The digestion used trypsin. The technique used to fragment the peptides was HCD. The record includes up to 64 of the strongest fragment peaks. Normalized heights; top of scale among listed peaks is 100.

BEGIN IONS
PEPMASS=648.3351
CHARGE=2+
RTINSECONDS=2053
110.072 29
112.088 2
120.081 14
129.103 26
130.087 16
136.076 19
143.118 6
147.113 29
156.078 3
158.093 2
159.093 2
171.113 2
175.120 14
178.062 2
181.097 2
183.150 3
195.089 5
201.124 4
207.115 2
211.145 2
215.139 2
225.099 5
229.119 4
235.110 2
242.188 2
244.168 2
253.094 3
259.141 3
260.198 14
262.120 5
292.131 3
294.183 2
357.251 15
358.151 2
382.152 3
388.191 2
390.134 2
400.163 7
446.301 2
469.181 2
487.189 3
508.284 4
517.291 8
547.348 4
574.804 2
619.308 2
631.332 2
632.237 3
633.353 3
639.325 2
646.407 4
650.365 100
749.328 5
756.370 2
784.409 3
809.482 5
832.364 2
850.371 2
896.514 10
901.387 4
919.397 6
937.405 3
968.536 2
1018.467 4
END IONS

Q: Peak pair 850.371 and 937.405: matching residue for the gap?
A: Gap of 87.034 observed, consistent with residue mass 87.032 for serine (S).

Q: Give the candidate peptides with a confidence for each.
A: FDHSYVTSVLK - confident, 99%

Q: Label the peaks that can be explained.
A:
* 110.072 = immonium H
* 120.081 = immonium F
* 129.103 = y1-H2O
* 130.087 = y1-NH3
* 136.076 = immonium Y
* 147.113 = y1
* 201.124 = internal VT
* 225.099 = internal HS
* 235.110 = a2
* 242.188 = y2-H2O
* 253.094 = internal DH
* 260.198 = y2
* 382.152 = b3-H2O
* 400.163 = b3
* 446.301 = y4
* 469.181 = b4-H2O
* 487.189 = b4
* 508.284 = y9-H2O++
* 517.291 = y9++
* 547.348 = y5
* 574.804 = y10++
* 639.325 = p-H2O++
* 749.328 = b6
* 809.482 = y7
* 832.364 = b7-H2O
* 850.371 = b7
* 896.514 = y8
* 919.397 = b8-H2O
* 937.405 = b8
* 1018.467 = b9-H2O

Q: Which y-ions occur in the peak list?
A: y1, y2, y4, y5, y7, y8, y9 and y10.

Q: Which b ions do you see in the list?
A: b3, b4, b6, b7 and b8.